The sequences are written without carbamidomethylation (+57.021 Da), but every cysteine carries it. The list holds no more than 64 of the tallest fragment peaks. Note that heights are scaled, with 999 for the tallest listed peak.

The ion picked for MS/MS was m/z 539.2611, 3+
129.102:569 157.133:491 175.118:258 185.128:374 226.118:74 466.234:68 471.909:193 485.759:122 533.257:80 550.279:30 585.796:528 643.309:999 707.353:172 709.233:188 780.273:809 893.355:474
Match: SDKDAEFTYIRDR
Conf.: 99%
Calculated monoisotopic mass: 1614.7638 Da
Precursor error: -1.4 ppm
Backbone bonds with an ion: 6 of 12
Species: Pseudomonas putida
Residues the ladder does not order: S1-D2, F7-D12
Fragment assignments: 175.12 y1; 471.91 y11 3+; 485.76 y7 2+; 533.26 p-H2O 3+; 550.28 y8 2+; 585.80 y9 2+; 643.31 y10 2+; 707.35 y11 2+

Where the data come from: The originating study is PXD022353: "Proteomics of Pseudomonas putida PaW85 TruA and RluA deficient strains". Sample organism: Pseudomonas putida KT2440. Protease for the digest: trypsin. These spectra were measured on LTQ Orbitrap XL.